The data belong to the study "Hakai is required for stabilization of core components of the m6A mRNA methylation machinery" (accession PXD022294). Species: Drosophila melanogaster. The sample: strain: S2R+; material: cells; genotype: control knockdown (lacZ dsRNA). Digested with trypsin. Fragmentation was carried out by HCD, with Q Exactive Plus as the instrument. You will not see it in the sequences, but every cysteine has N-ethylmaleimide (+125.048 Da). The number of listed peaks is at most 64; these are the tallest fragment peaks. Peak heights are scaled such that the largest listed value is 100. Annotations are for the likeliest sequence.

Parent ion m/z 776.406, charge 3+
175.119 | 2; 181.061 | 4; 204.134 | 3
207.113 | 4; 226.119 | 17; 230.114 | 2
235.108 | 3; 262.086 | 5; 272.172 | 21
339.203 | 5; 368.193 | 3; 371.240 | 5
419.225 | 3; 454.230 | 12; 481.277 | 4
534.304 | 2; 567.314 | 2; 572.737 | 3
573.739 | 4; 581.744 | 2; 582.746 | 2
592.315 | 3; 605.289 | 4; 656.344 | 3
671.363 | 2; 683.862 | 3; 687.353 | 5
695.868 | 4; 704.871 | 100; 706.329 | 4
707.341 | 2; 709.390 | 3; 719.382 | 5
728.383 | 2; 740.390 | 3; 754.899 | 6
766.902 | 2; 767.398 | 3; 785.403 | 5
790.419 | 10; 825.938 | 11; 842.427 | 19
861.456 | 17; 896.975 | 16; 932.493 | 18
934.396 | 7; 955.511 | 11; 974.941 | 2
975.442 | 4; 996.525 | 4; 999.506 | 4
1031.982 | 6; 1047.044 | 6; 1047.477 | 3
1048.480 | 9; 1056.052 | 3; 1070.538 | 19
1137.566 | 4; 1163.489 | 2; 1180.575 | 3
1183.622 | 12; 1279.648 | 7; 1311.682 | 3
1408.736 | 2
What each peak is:
ion	m/z
y_2	272.172
y_21 2+	932.493
y_19 2+	861.456
y_20 2+	896.975
y_18 2+	825.938
y_17 2+	790.419
y_16 2+	754.899
y_23 2+	1047.044
y_15 2+	719.382
y_22 2+	996.525
a_2	207.113
y_14 2+	683.862
b_2	235.108
y_1	175.119
First choice: AYTQAAAAAAAAAVTPGSSGNRPPR, highly likely, 90%
Modifications: none
Formula: C98H159N33O33
Bonds covered: 12 of 24
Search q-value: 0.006
From protein: Protein furry (fry, Q9VT28)
Location: 1889-1913
Species: Drosophila melanogaster
Order not shown by the fragments: A1-Y2, A12-P23